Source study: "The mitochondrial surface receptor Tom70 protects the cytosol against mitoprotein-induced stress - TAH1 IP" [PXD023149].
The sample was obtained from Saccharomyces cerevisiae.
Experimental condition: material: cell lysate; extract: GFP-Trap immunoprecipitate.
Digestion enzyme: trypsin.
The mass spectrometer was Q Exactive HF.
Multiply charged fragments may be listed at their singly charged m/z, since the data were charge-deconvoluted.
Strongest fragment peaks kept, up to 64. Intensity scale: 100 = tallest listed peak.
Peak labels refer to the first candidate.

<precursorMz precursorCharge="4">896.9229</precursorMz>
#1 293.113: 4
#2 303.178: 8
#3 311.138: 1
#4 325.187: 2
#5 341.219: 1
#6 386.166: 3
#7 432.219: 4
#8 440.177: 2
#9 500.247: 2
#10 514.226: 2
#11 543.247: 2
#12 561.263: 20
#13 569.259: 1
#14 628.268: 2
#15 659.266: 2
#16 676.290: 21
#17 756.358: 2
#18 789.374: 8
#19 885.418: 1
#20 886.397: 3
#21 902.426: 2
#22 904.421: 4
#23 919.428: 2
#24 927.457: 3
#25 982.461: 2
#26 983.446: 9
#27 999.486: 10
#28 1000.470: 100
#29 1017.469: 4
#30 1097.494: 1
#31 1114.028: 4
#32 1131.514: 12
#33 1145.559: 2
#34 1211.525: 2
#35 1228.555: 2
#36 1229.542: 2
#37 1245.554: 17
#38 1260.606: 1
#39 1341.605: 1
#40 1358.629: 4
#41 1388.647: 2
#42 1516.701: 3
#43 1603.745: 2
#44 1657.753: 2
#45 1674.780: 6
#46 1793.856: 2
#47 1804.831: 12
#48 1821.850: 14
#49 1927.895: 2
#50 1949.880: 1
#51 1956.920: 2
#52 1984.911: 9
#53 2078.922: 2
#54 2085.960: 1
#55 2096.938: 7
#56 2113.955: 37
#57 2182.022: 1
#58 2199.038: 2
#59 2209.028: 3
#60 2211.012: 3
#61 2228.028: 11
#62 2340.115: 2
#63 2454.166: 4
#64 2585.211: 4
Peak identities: 303.178 -> y2 | 432.219 -> y3 | 561.263 -> y4 | 676.290 -> y5 | 789.374 -> y6 | 1000.470 -> y8 | 1131.514 -> y9 | 1245.554 -> y10 | 1358.629 -> y11 | 386.166 -> b4 | 514.226 -> b5 | 628.268 -> b6 | 756.358 -> b7 | 1017.469 -> b9 | 1145.559 -> b10 | 1260.606 -> b11 | 1388.647 -> b12 | 1516.701 -> b13 | 1603.745 -> b14 | 1674.780 -> b15 | 1821.850 -> b16 | 1984.911 -> b17 | 2113.955 -> b18 | 1114.028 -> b19++ | 2340.115 -> b20 | 2454.166 -> b21 | 2585.211 -> b22 | 543.247 -> y4-H2O | 659.266 -> y5-NH3 | 982.461 -> y8-H2O | 983.446 -> y8-NH3 | 885.418 -> b8-H2O | 886.397 -> b8-NH3 | 1657.753 -> b15-NH3 | 1804.831 -> b16-NH3 | 902.426 -> b16-H2O++ | 2096.938 -> b18-NH3 | 2209.028 -> b19-H2O | 1793.856 -> a16 | 1956.920 -> a17 | 2085.960 -> a18 | 293.113 -> int. YE | 311.138 -> int. FY | 325.187 -> int. PNL | 341.219 -> int. ILN | 500.247 -> int. KDQQ | 569.259 -> int. PNLN[+0.9840]E
Candidates, best first:
1. ADAQQNKFNKDQQSAFYEILNMPNLN[+0.9840]EEQR | 99%
Modifications: deamidation on N26 | Chemical formula: C153H234N44O54S | Precursor error: -0.4 ppm | Share of listed intensity explained: 87% | Bond coverage: 23 of 29 | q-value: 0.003 | Precursor neutral mass: 3583.662 Da | Order taken from the database: A1-Q4, F8-N9, P23-N24, Q29-R30